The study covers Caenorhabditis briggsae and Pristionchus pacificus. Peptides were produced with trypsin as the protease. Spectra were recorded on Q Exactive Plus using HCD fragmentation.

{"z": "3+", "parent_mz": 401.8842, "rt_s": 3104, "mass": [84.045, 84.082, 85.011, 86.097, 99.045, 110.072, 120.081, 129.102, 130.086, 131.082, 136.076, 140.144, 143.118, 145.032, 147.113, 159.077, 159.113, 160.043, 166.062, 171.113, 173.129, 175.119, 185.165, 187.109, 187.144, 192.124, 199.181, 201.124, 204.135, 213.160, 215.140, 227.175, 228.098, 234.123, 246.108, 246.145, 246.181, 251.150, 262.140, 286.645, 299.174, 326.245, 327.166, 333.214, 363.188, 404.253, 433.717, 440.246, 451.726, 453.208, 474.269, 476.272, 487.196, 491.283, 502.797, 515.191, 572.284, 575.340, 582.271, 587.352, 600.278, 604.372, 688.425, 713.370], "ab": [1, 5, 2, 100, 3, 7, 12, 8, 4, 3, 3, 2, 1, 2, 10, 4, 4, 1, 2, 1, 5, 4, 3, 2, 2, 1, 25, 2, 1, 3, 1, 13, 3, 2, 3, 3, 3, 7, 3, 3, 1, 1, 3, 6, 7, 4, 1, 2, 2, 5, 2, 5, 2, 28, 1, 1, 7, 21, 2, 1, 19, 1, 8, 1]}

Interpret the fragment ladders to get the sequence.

The precursor, m/z 401.8842 with charge state 3+, has neutral mass 1202.631 Da.

The y ladder begins at 19.018 (water plus a proton) and is read from the C-terminus:
y1 147.113: +128.095 = K
y2 246.181: +99.068 = V
y3 333.214: +87.033 = S
y4 404.253: +71.039 = A
y5 491.283: +87.030 = S
y6 604.372: +113.089 = L/I
MH+ - last y ion: 599.27 = an unresolved gap

The b series goes from the N-terminus, and its starting value is a proton (1.007):
b2 251.150: +250.143 = a gap, perhaps H + L/I
b4 453.208: +202.058 = a gap, perhaps A + M, or D + S
b5 600.278: +147.070 = F
b6 713.370: +113.092 = L/I

What the steps support is {250.143}{202.058}FLSASVK; they leave the rest open. L stands for leucine or isoleucine, which have the same mass.

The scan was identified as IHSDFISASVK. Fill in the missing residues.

Gap 250.143 -> IH (250.143)
Gap 202.058 -> SD (202.059)
The peptide's calculated mass is 1202.630 Da.

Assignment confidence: 0.99
Peak identities:
84.082 → K-NH3 immonium
86.097 → L/I immonium
110.072 → H immonium
120.081 → F immonium
129.102 → y1-H2O
130.086 → y1-NH3
131.082 → internal-SA-CO
147.113 → y1
159.077 → internal-SA
159.113 → internal-SV-CO
173.129 → internal-IS-CO
187.109 → internal-SV
201.124 → internal-IS
228.098 → internal-SAS-H2O
246.108 → internal-SAS
246.145 → y5²⁺
246.181 → y2
251.150 → b2
333.214 → y3
404.253 → y4
453.208 → b4
487.196 → internal-HSDF
491.283 → y5
572.284 → a5
582.271 → b5-H2O
600.278 → b5
604.372 → y6
713.370 → b6